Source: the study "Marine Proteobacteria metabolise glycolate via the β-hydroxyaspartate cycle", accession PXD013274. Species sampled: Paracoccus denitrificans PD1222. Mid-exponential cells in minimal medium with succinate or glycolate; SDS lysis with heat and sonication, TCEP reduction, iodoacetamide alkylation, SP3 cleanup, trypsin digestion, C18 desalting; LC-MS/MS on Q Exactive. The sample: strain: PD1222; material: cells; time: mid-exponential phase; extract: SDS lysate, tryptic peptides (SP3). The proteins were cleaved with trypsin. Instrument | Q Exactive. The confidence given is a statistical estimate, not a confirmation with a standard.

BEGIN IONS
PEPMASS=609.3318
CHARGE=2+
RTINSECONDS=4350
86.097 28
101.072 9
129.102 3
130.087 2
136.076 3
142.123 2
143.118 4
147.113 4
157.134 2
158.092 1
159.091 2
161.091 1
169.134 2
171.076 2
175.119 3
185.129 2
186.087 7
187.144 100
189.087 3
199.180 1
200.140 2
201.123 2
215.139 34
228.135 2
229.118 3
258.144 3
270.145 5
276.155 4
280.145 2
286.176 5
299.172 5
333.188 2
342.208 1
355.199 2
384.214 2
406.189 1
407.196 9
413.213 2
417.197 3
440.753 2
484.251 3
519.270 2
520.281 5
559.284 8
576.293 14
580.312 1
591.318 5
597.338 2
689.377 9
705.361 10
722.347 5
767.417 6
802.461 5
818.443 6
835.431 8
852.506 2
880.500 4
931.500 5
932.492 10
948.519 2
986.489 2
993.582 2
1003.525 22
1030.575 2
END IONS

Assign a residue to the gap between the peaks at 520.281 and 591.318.
The peaks are 71.037 apart, matching alanine (A) with residue mass 71.037.

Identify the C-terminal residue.
Lysine [K].

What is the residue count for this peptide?
Its length is 11 residues.

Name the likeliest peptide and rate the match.
TLANLNALMEK
Estimated confidence: almost certain
Not ruled out: -

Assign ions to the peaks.
86.097 is immonium L/I, 129.102 is y1-H2O, 130.087 is y1-NH3, 147.113 is y1, 157.134 is int(LA-CO), 158.092 is int(AN-CO), 185.129 is int(LA), 186.087 is int(AN), 187.144 is a2, 200.140 is int(NL-CO), 215.139 is b2, 228.135 is int(NL), 258.144 is y2-H2O, 276.155 is y2, 286.176 is b3, 299.172 is int(LAN), 407.196 is y3, 413.213 is int(ANLN), 520.281 is y4, 591.318 is y5, 705.361 is y6, 818.443 is y7, 932.492 is y8, 1003.525 is y9
Probably co-isolated: TRPGGLGQLIIYPEGTR, 3+, precursor 610.01. Ions: 175.119 is y1, 333.188 is y3, 559.284 is y5, 722.347 is y6, 767.417 is b8, 835.431 is y7, 880.500 is b9, 948.519 is y8, 993.582 is b10